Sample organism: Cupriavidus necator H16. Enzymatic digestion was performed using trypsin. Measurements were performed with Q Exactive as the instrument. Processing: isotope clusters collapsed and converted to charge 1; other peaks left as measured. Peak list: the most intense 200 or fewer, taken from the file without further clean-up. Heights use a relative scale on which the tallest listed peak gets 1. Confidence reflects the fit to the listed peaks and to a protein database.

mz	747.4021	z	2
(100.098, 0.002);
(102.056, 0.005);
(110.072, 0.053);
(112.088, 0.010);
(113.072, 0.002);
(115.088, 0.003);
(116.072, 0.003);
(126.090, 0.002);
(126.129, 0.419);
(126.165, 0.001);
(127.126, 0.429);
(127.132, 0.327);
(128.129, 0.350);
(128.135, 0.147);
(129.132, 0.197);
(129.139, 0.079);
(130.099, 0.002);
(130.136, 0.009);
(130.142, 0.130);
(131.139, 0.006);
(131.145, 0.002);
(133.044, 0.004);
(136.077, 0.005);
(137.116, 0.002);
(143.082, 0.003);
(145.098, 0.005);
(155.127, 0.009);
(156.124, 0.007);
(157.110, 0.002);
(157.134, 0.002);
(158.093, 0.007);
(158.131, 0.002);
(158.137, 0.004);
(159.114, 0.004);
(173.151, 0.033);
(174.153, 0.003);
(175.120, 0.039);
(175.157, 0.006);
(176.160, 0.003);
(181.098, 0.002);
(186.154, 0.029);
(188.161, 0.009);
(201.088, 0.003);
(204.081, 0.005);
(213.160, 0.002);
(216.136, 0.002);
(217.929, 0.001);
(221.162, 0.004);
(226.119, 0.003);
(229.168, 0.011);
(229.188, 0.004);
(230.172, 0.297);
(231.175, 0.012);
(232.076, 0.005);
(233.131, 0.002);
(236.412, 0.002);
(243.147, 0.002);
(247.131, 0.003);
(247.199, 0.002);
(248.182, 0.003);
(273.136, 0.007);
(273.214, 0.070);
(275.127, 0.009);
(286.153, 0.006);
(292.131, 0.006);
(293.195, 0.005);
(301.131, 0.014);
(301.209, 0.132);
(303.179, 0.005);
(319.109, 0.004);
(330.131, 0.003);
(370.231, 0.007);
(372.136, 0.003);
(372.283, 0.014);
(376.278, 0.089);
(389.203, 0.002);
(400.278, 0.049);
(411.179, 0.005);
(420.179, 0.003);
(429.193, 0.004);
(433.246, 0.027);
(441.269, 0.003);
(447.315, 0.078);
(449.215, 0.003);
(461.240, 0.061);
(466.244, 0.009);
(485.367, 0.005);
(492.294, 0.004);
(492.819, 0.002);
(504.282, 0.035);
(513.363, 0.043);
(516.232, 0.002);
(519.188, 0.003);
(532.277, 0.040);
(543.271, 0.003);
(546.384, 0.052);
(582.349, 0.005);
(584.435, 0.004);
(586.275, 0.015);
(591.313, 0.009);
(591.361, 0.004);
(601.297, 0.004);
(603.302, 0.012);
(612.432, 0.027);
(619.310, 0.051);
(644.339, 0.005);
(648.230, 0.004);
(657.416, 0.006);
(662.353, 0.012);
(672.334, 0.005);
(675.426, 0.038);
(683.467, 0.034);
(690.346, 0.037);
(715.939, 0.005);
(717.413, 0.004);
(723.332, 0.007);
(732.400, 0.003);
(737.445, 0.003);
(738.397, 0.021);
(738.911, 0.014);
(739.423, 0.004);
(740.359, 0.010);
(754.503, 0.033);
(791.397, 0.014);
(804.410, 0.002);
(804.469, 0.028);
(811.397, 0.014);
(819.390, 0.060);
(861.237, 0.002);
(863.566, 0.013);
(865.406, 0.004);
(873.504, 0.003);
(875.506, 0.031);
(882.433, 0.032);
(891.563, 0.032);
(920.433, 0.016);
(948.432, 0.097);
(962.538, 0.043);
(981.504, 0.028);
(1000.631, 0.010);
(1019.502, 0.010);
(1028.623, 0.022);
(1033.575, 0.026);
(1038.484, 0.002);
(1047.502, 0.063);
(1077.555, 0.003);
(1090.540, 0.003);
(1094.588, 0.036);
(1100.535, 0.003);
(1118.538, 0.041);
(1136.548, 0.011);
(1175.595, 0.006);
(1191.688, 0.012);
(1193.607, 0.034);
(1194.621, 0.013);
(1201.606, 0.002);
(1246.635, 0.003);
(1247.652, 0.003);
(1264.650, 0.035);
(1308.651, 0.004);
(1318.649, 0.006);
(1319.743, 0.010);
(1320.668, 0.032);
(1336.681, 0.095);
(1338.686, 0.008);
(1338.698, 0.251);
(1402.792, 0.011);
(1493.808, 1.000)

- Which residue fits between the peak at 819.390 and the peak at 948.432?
  Spacing 129.042 -> glutamate (E), residue mass 129.043.

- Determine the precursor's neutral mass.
  1492.790 Da, from (m/z − 1.00728) × 2.

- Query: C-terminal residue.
  Lysine (K)

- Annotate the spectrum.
  E immonium = 102.056, reporter = 126.129, reporter = 127.126, reporter = 127.132, reporter = 128.129, reporter = 128.135, reporter = 129.132, reporter = 129.139, reporter = 130.136, reporter = 130.142, reporter = 131.139, reporter = 131.145, C(cam) immonium = 133.044, intact tag = 230.172, intact tag 13C = 231.175, a1 = 273.214, b1 = 301.209, internal-C(+57.02)AS = 319.109, internal-AEE = 330.131, y1 = 376.278, a2 = 433.246, y2 = 447.315, b2 = 461.240, a3 = 504.282, b3 = 532.277, y3 = 546.384, a4 = 591.313, b4-H2O = 601.297, b4 = 619.310, y4-H2O = 657.416, a5 = 662.353, b5-H2O = 672.334, y4 = 675.426, b5 = 690.346, p-H2O 2+ = 738.397, a6 = 791.397, y5 = 804.469, b6 = 819.390, y6 = 875.506, a7 = 920.433, b7 = 948.432, y7 = 962.538, a8 = 1019.502, y8 = 1033.575, b8 = 1047.502, a9 = 1090.540, b9-H2O = 1100.535, b9 = 1118.538, y9-H2O = 1175.595, y9 = 1193.607, p = 1493.808

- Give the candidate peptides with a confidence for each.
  {"(+229.16)-AC(+57.02)ASAEEVAK(+229.16)": "99%"}